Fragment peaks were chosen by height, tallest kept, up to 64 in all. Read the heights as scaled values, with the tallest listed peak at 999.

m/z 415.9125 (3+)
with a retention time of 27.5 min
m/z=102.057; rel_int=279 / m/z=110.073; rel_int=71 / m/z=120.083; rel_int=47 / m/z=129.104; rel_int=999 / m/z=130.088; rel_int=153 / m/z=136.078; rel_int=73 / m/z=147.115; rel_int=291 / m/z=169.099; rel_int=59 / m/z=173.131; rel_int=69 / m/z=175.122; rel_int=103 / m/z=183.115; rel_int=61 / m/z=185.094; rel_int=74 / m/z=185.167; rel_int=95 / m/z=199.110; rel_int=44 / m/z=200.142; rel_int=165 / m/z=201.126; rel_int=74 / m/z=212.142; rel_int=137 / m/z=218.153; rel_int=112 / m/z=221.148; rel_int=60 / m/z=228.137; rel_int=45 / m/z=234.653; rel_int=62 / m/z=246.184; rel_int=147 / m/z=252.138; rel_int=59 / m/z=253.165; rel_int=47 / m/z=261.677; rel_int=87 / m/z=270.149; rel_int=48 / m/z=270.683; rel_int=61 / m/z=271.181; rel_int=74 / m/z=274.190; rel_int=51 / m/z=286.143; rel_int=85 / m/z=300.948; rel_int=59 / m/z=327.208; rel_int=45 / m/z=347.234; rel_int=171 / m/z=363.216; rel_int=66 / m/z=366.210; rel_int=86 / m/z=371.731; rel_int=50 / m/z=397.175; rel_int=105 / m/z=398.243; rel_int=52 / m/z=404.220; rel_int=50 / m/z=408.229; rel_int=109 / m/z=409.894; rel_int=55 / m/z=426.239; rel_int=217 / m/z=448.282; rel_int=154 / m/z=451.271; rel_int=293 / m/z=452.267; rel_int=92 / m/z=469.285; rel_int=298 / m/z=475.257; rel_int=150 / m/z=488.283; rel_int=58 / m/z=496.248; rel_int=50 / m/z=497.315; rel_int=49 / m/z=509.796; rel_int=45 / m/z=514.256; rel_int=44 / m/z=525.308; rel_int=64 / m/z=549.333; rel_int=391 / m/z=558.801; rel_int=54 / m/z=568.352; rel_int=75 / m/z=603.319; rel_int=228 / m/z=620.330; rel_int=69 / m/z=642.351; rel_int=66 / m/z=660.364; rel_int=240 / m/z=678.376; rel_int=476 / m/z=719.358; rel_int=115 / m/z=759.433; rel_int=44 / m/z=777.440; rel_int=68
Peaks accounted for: 147.115 = y1, 246.184 = y2, 347.234 = y3, 448.282 = y4, 549.333 = y5, 678.376 = y6, 777.440 = y7, 488.283 = y9 2+, 200.142 = b2, 271.181 = b3, 469.285 = b5, 568.352 = b6, 129.104 = y1-H2O, 130.088 = y1-NH3, 660.364 = y6-H2O, 759.433 = y7-H2O, 183.115 = b2-NH3, 451.271 = b5-H2O, 252.138 = internal APT-H2O, 270.149 = internal APT, 398.243 = internal KAPT, 102.057 = Imm-E
Leading candidate: AKAPTVETTTVK (99%)
Calculated mass: 1244.6976 Da; Mass error: +14.5 ppm; Cleavages seen: 9 of 11; Order not shown by the fragments: A1-K2, P4-T5

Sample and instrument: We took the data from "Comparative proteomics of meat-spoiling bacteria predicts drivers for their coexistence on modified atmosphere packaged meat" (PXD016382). Recorded for this sample: material: bacterial cells; medium: meat simulation medium; time: exponential growth phase. The sample was digested using trypsin. Fragmentation was carried out by HCD, with Q Exactive HF-X as the instrument.